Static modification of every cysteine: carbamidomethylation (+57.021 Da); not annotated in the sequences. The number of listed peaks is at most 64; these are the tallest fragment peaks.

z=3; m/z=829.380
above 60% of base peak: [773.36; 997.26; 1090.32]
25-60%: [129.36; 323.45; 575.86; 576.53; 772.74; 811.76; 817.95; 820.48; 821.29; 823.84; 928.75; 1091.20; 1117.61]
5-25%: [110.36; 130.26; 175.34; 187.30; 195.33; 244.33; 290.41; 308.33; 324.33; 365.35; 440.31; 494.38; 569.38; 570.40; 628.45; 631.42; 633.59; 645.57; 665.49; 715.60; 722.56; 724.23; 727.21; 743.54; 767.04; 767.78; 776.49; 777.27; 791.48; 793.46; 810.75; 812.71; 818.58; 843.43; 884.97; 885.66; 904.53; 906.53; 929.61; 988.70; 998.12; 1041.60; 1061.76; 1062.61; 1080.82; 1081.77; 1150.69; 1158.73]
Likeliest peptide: GIHGEHSESTGEDAGVYDISNRR
Est. probability: 0.99
Modifications: none | Cleavages seen: 13 of 22 | Species: Exaiptasia diaphana | Measured neutral mass: 2485.118 Da | Order taken from the database: G1-I2, T10-E12, A14-Y17, I19-R22
Marked peaks:
175.34,y_1
645.57,y_5
323.45,y_5++
1150.69,y_10
575.86,y_10++
633.59,y_11++
777.27,y_14++
820.48,y_15++
884.97,y_16++
928.75,y_17++
997.26,y_18++
1061.76,y_19++
1090.32,y_20++
727.21,y_20+++
1158.73,y_21++
772.74,y_21+++
308.33,b_3
494.38,b_5
631.42,b_6
576.53,b_17+++
628.45,y_5-NH3
906.53,y_7-NH3 or a_9

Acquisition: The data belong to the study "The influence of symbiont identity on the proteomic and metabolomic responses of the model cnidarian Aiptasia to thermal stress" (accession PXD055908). The sample was prepared from Exaiptasia diaphana. Conditions of this sample: material: host tissue fraction (symbionts removed). The peptides come from proteins digested with trypsin. How were the spectra acquired? On Orbitrap Fusion Lumos, using HCD. Fragment tolerance: 0.5 m/z.